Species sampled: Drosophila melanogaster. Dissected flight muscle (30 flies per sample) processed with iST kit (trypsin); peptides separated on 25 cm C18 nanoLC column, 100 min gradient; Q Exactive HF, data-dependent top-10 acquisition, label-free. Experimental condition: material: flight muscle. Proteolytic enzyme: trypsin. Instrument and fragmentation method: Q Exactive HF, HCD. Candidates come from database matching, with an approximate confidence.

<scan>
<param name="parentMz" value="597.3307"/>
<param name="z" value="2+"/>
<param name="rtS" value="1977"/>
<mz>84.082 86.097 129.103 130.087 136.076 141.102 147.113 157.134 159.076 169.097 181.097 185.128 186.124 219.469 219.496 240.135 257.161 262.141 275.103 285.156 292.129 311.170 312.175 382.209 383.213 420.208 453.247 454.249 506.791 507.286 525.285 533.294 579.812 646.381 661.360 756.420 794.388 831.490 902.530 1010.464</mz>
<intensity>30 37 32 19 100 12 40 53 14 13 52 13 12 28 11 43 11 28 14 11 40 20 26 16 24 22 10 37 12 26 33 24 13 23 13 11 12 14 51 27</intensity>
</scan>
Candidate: YQAK(cam)ILSADK [90%]
Modifications: carbamidomethylation on K4
Monoisotopic mass: 1192.6452 Da
Mass error: +1.4 ppm
Bonds covered: 7 of 9
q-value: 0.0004
Source protein: Aconitate hydratase, mitochondrial (mAcon1, Q9VIE8)
Species: Drosophila melanogaster
Precursor neutral mass: 1192.647 Da
Stretches of unproven order: Y1-Q2, S7-A8
Peak annotations: 84.082 imm(K-NH3) | 86.097 imm(L/I) | 129.103 y1-H2O | 130.087 y1-NH3 | 136.076 imm(Y) | 147.113 y1 | 159.076 int SA | 257.161 int AK(cam) | 262.141 y2 | 275.103 b2-NH3 | 292.129 b2 | 420.208 y4 | 506.791 y9-H2O++ | 507.286 y9-NH3++ | 533.294 y5 | 646.381 y6 | 661.360 b5 | 831.490 y7 | 902.530 y8